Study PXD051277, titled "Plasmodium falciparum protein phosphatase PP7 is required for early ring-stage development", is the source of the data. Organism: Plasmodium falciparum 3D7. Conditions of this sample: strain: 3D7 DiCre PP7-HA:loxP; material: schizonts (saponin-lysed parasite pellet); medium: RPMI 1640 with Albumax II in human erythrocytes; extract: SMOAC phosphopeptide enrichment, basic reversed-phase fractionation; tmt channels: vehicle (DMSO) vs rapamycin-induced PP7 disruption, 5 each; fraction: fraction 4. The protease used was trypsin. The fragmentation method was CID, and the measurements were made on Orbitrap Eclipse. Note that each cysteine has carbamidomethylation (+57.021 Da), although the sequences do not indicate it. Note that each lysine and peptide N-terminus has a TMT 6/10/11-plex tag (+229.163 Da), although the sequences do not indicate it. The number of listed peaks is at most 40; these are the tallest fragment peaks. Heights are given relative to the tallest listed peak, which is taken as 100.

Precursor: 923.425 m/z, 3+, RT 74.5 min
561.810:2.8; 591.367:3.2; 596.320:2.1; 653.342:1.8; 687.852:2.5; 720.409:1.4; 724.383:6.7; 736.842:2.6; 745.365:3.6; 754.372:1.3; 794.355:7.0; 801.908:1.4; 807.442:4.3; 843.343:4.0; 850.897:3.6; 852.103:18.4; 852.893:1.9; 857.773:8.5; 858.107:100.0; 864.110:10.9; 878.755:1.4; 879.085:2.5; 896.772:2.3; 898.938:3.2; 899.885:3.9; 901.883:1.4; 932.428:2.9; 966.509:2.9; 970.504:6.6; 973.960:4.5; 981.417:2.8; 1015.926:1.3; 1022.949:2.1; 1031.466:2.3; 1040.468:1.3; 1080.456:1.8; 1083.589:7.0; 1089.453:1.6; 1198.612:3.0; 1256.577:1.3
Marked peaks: y3 +SQK at 591.367, y4 +E at 720.409, y5 +S at 807.442, y6 +Y at 970.504, y7 +I at 1083.589, y8 +D at 1198.612, y12^2 at 901.883, y14^2 +LE at 1022.949, y15^2 +D at 1080.456, b4 at 724.383, b6 +LE at 966.509, b7^2 +R at 561.810, b11^2 at 843.343, b12^2 +I at 899.885, b13^2 +Y at 981.417, b15^2 +SE at 1089.453, y12-98^2 at 852.893, y14-98^2 at 973.960, y15-98^2 at 1031.466, b8-98^2 at 596.320, b9-98^2 at 653.342, b10-98^2 at 736.842, b11-98^2 at 794.355, b12-98^2 at 850.897, b13-98^2 at 932.428, b14-18^2 at 1015.926, b15-98^2 at 1040.468
Candidate: HLEDLERS[Phospho]NS[Phospho]DIYSESQK
Confidence in the match: 0.99
Mods: phosphorylation on S8 and phosphorylation on S10 | Elemental formula: C105[13C]8H182N28[15N]2O46P2 | Calculated mass: 2767.2509 Da | Explained intensity: 35% | Protein match: Glideosome-associated protein 45 (GAP45, Q8I5I8) | Position in protein: 94-111 | Species: Plasmodium falciparum | Precursor neutral mass: 2767.253 Da | Order not fixed by the main ion series: H1-E3, L5-E6, S8-S10, S16-K18